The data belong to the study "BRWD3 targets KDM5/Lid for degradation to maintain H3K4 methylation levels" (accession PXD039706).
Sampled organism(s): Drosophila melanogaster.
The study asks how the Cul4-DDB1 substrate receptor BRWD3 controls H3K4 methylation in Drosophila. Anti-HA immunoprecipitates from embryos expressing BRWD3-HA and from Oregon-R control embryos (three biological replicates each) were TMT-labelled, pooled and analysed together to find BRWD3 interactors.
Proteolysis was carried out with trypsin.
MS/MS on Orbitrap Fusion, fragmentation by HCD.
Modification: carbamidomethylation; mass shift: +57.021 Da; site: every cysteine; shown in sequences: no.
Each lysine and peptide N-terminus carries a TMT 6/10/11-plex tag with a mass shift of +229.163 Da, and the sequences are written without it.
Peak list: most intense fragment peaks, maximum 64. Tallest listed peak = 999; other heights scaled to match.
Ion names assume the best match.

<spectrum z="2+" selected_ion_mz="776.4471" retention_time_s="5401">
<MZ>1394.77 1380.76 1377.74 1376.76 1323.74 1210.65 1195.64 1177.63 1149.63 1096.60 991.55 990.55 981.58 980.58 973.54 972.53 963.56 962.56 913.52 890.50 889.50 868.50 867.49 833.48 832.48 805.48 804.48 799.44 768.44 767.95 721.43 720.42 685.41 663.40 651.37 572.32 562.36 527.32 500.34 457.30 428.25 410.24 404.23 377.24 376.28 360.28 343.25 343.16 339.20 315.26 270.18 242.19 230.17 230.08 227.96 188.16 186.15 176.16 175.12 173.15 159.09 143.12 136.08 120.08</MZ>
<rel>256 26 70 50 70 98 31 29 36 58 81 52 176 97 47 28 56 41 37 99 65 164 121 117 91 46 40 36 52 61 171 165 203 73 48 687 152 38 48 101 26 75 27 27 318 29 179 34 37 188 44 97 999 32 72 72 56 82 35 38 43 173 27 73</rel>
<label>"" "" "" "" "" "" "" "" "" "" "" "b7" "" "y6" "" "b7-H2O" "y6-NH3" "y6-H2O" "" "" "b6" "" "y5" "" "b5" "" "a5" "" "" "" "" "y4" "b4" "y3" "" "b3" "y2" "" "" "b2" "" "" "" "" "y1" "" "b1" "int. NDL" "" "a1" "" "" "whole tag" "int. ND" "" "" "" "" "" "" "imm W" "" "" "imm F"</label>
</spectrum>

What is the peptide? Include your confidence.
#1 LNDLFGTWK: very strong, 99%

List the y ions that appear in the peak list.
y1, y2, y3, y4, y5 and y6.

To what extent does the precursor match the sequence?
The m/z should be 776.4504 in theory, so the error is -4.3 ppm.